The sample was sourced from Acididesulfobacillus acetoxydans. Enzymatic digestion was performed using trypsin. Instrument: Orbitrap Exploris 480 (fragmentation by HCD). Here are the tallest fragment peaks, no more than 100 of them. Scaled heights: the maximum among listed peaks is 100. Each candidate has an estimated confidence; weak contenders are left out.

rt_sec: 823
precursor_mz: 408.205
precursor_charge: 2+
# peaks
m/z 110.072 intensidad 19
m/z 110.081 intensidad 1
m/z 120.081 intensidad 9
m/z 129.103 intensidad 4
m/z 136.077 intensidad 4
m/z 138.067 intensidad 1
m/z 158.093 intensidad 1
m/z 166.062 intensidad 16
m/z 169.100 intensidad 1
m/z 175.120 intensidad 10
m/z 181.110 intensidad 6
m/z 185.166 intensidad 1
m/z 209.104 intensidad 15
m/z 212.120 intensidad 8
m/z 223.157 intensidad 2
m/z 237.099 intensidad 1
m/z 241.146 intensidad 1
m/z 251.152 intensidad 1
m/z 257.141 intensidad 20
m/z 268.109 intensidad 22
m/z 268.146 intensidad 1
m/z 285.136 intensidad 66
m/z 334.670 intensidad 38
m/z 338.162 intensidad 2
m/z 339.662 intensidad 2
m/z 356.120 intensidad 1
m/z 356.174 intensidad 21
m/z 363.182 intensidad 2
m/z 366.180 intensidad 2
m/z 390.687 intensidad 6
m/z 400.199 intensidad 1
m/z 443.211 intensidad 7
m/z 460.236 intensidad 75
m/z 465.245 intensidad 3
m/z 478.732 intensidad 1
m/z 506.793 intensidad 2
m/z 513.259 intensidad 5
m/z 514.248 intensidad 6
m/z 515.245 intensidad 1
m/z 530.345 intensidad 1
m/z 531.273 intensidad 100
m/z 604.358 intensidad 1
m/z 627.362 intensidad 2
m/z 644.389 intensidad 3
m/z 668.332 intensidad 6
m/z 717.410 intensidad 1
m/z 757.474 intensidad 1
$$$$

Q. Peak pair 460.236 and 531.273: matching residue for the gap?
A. The gap amounts to 71.037; the matching residue is alanine (A) at residue mass 71.037.

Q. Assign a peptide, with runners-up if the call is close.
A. {"FHAPGMR": 0.99}

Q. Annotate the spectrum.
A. 110.072 = immonium H; 120.081 = immonium F; 158.093 = y1-NH3; 169.100 = AP internal; 175.120 = y1; 181.110 = HA-CO internal; 209.104 = HA internal; 257.141 = a2; 285.136 = b2; 334.670 = y6²⁺; 338.162 = b3-H2O; 356.174 = b3; 363.182 = y3; 443.211 = y4-NH3; 460.236 = y4; 514.248 = y5-NH3; 531.273 = y5; 668.332 = y6

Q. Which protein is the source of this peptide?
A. Aspartate-semialdehyde dehydrogenase (asd, A0A8S0WH87), residues 219 to 225.

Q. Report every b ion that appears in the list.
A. b2 and b3.